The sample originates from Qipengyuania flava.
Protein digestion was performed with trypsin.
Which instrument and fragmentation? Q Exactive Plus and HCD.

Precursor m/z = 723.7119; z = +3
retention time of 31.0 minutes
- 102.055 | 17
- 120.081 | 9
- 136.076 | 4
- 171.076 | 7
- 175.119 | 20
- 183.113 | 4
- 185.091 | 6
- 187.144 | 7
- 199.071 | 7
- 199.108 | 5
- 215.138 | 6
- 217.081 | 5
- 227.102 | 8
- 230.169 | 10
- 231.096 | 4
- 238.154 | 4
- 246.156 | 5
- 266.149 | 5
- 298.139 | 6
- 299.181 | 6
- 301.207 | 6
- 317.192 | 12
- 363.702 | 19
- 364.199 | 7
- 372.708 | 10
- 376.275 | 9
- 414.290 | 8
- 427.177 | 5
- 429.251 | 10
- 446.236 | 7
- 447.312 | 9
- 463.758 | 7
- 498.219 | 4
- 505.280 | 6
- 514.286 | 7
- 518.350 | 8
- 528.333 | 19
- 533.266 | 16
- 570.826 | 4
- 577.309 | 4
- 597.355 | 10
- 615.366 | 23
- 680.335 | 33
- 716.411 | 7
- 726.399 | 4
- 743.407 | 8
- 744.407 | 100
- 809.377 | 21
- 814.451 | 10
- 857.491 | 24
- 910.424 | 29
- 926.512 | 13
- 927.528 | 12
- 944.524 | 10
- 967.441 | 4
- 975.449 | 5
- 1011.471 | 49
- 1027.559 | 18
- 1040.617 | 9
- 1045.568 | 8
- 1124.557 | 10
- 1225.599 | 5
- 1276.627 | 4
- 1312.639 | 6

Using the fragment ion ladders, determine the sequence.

The neutral mass is 2168.114 Da for the 3+ precursor at m/z 723.7119.

From a start of water plus a proton (19.018), the y ions read from the C-terminal end:
y1 175.119: +156.101 = R
y2 246.156: +71.037 = A
y3 317.192: +71.036 = A
y4 446.236: +129.044 = possibly E
y5 533.266: +87.030 = S
y6 680.335: +147.069 = F
y7 809.377: +129.042 = E
y8 910.424: +101.047 = T
y9 1011.471: +101.047 = T
y10 1124.557: +113.086 = L/I
y11 1225.599: +101.042 = T
y12 1312.639: +87.040 = S
Interval from the last y ion to the full peptide (MH+): 856.48 = an unassigned stretch

b series, read from the N-terminus, starting from a proton (1.007):
b1 301.207: +300.200 = A with the terminal +229.16
b2 414.290: +113.083 = L/I
b3 528.333: +114.043 = N
b4 615.366: +87.033 = S
b5 744.407: +129.041 = E
b6 857.491: +113.084 = L/I
b7 944.524: +87.033 = S
b8 1045.568: +101.044 = T

That gives (tmt)-ALNSELSTLTTEFS[129.044]AAR; these steps do not settle the rest. Mass does not tell L from I, so L stands for either.

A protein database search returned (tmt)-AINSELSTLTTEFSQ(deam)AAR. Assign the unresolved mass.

Q(deam) weighs 129.043, for the gap of 129.044.
Total: 2168.116 Da calculated, 2168.114 Da from the precursor.

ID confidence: 0.99
Assignments: 102.055: immonium E, 120.081: immonium F, 175.119: y_1+, 187.144: internal TL-CO, 199.071: internal SE-H2O, 215.138: internal TL, 217.081: internal SE, 230.169: cleaved tag, 231.096: internal TE, 246.156: y_2+, 299.181: y_3-H2O+, 301.207: b_1+, 317.192: y_3+, 414.290: b_2+, 446.236: y_4+, 528.333: b_3+, 533.266: y_5+, 597.355: b_4-H2O+, 615.366: b_4+, 680.335: y_6+, 716.411: a_5+, 726.399: b_5-H2O+, 744.407: b_5+, 809.377: y_7+, 857.491: b_6+, 910.424: y_8+, 926.512: b_7-H2O+, 944.524: b_7+, 1011.471: y_9+, 1027.559: b_8-H2O+, 1045.568: b_8+, 1124.557: y_10+, 1225.599: y_11+, 1312.639: y_12+